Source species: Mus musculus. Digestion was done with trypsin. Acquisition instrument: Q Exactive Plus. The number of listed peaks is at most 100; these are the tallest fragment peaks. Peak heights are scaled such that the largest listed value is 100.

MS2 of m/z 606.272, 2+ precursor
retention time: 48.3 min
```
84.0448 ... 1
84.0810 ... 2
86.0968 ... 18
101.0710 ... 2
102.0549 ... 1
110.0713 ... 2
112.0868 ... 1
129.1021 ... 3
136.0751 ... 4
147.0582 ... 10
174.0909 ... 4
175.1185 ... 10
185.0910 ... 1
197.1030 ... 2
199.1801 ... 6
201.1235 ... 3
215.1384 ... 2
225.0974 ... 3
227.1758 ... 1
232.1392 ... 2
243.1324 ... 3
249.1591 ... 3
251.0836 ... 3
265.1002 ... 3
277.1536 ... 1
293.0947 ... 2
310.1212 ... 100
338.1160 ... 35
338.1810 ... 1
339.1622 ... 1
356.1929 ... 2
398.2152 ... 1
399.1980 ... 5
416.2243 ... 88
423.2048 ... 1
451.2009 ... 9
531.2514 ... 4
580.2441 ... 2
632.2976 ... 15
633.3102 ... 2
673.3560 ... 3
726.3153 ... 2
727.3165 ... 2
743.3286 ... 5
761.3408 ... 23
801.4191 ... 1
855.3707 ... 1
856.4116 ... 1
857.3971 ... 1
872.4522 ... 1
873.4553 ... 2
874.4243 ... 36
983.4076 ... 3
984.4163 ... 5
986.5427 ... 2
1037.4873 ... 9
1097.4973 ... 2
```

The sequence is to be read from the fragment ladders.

Given a precursor m/z of 606.272 and a charge of 2+, the neutral mass equals 1210.529 Da.

y ladder (C-terminus first), start = water + proton (19.018):
y1 175.1185: +156.1007 = R
y2 232.1392: +57.0207 = G
y4 416.2243: +184.0851 = a gap that fits P + S (order open)
y5 531.2514: +115.0271 = D
y6 632.2976: +101.0462 = T
y7 761.3408: +129.0432 = E
y8 874.4243: +113.0835 = L/I
y9 1037.4873: +163.0630 = Y
Gap between the last y ion and the whole peptide (MH+): 174.05 = tentatively S + S

b series, read from the N-terminus, beginning at a proton (1.007):
b? 338.1160: +337.1087 = a gap that this step does not resolve
b? 451.2009: +113.0849 = L/I
b? 580.2441: +129.0432 = E

That gives [gap 174.05]YLETD[gap 184.0851]GR; these steps do not settle the rest. L = Leu or Ile.

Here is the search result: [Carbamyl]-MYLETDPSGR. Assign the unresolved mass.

Gap 174.05 -> [Carbamyl]-M (174.046)
Gap 184.0851 -> PS (184.085)
Total: 1210.529 Da calculated, 1210.529 Da from the precursor.

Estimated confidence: 85%
Annotation: a2+ = 310.1212 | y4+ = 416.2243 | y8+ = 874.4243 | b2+ = 338.1160 | y7+ = 761.3408 | imm L/I = 86.0968 | y6+ = 632.2976 | a1+ = 147.0582 | y1+ = 175.1185 | y9+ = 1037.4873 | b3+ = 451.2009 | y4-NH3+ = 399.1980 | y7-H2O+ = 743.3286 | imm Y = 136.0751 | y5+ = 531.2514 | internal YL-CO = 249.1591 | internal LE = 243.1324 | internal LE-CO = 215.1384 | b4+ = 580.2441 | y2+ = 232.1392 | y4-H2O+ = 398.2152 | internal YL = 277.1536 | imm R-NH3 = 112.0868 | imm E = 102.0549 | imm E-H2O = 84.0448 | y8-H2O+ = 856.4116 | y8-NH3+ = 857.3971 | a3+ = 423.2048 | internal PS = 185.0910